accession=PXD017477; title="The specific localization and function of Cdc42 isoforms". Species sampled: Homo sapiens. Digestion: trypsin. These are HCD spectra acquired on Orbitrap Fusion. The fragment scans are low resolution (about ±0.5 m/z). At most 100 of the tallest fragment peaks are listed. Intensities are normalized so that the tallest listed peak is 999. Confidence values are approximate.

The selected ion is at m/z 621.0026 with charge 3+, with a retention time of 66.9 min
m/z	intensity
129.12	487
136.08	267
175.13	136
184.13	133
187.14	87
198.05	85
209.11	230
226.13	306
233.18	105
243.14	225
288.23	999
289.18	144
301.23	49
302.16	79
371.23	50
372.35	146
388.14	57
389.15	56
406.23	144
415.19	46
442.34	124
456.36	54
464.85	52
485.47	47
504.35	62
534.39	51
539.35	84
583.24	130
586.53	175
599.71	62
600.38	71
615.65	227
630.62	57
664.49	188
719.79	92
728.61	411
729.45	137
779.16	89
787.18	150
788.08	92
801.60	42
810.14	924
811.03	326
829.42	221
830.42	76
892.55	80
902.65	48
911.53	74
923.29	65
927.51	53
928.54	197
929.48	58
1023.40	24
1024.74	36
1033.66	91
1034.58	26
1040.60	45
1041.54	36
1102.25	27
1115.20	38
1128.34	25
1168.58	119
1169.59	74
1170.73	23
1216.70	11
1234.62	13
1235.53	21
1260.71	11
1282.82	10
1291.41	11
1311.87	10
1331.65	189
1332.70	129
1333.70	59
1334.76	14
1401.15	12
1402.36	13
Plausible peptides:
* NKYQELINDIARDIR | secure
Elemental formula: C80H133N25O26 | Precursor error: +0.3 ppm | From protein: Ras GTPase-activating-like protein IQGAP1 (IQGAP1, P46940) | Protein's organism: Homo sapiens | Precursor neutral mass: 1859.986 Da | Order not shown by the fragments: L6-D9, I10-D13
Fragment annotation: 136.08 -> immonium Y | 175.13 -> y1 | 226.13 -> b2-17 | 243.14 -> b2 | 288.23 -> y2 | 372.35 -> y6^2+ | 388.14 -> b3-18 | 406.23 -> b3 | 583.24 -> y14^3+ | 599.71 -> y10^2+ | 664.49 -> y11^2+ | 728.61 -> y12^2+ | 787.18 -> b13^2+ | 810.14 -> y13^2+